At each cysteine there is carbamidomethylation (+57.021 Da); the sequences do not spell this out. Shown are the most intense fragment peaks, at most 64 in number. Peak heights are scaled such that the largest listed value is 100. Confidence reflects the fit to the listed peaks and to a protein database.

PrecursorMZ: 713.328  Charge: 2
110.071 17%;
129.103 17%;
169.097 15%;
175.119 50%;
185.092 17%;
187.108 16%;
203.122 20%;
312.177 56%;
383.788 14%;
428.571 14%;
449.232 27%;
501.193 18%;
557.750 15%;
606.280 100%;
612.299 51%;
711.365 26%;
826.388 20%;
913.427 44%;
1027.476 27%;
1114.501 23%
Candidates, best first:
1) VDPSNSDVYHHR - near certain
Elemental formula: C60H88N20O21
Calculated monoisotopic mass: 1424.6433 Da
Share of listed intensity explained: 83%
Protein match: Uncharacterized protein (DPMN_127737, A0A9D4H2K2)
Protein positions: 166-177
Protein's organism: Dreissena polymorpha
Observed mass: 1424.641 Da
Residues whose order the peaks leave open: V1-D2, P3-S4
Peak annotations: 606.280 (y10^2), 312.177 (y2), 612.299 (y4), 175.119 (y1), 913.427 (y7), 449.232 (y3), 1027.476 (y8), 711.365 (y5), 826.388 (y6), 501.193 (internal PSNSD), 110.071 (imm(H)), 185.092 (internal PS), 187.108 (a2), 557.750 (b10^2)

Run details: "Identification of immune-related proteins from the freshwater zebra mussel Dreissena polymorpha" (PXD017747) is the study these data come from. This one is from Dreissena polymorpha. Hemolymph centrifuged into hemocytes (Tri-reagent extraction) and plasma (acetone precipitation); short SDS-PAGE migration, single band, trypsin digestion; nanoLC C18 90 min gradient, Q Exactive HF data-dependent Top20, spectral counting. Proteins were proteolysed with trypsin. Mass spectrometer: Q Exactive HF.